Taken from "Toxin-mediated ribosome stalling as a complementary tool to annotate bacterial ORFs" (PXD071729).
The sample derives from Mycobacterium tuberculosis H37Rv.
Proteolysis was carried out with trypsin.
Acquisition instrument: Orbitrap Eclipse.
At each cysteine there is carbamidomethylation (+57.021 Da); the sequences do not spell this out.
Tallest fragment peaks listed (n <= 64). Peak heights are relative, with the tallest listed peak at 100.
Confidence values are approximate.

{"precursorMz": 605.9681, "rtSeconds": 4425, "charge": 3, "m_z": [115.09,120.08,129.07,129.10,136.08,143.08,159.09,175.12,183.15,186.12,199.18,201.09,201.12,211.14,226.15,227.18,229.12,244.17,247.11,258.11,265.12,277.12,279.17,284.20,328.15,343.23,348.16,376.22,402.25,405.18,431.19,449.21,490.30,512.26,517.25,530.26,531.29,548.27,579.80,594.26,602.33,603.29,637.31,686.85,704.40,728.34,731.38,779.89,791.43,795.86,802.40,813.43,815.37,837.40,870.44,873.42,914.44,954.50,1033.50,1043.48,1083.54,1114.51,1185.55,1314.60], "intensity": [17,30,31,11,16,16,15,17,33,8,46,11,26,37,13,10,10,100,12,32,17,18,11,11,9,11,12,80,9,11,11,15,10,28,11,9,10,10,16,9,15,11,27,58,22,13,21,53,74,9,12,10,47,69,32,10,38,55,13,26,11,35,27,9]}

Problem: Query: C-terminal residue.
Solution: The residue is arginine (R).

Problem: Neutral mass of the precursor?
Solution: 1814.882 Da, found by subtracting 1.00728 from the m/z and multiplying the difference by 3.

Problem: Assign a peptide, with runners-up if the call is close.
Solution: ILGAFEAAEVSTDHAER
Confidence: 0.99

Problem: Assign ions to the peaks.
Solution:
| m/z | ion |
|---|---|
| 120.08 | Imm-F |
| 175.12 | y(1) |
| 199.18 | a(2) |
| 227.18 | b(2) |
| 284.20 | b(3) |
| 348.16 | internal AFE |
| 405.18 | internal GAFE |
| 449.21 | y(8)-NH3(2+) |
| 512.26 | y(4) |
| 728.34 | y(6) |
| 815.37 | y(7) |
| 914.44 | y(8) |
| 1043.48 | y(9) |
| 1114.51 | y(10) |
| 1185.55 | y(11) |
| 1314.60 | y(12) |
Looks chimeric with: GAEYSVDFVPK, charge 2, m/z 606.30; its peaks: b(2) 129.07, y(2) 244.17, b(3) 258.11, y(3) 343.23, y(4) 490.30, y(6) 704.40, y(7) 791.43, y(8) 954.50, y(9) 1083.54